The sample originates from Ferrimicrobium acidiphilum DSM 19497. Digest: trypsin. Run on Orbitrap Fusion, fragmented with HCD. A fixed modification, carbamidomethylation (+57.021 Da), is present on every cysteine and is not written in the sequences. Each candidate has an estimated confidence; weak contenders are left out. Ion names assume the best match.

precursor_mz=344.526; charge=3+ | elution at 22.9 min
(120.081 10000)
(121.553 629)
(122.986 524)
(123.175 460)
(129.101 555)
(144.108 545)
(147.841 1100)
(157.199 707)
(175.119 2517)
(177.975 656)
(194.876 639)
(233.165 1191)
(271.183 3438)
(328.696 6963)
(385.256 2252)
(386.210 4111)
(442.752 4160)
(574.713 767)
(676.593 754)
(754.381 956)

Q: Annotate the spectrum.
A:
- imm(F), 120.081
- y5^2, 328.696
- y7^2, 442.752
- y6^2, 386.210
- y4^2, 271.183
- y1, 175.119
- y3, 385.256
- a2, 233.165
- y6-NH3, 754.381

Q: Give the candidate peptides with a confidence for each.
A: FLDDRPIR
Match probability: 0.99
Lower-ranked matches: none

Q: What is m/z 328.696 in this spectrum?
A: Ion: y5^2. m/z: 328.696. Corresponds to the last 5 residues (DRPIR), charge 2+.

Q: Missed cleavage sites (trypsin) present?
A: No, none.

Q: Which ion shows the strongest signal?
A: Peak at m/z 120.081, assigned imm(F): the immonium ion of phenylalanine.

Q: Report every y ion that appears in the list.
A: y1, y3, y4, y5, y6 and y7.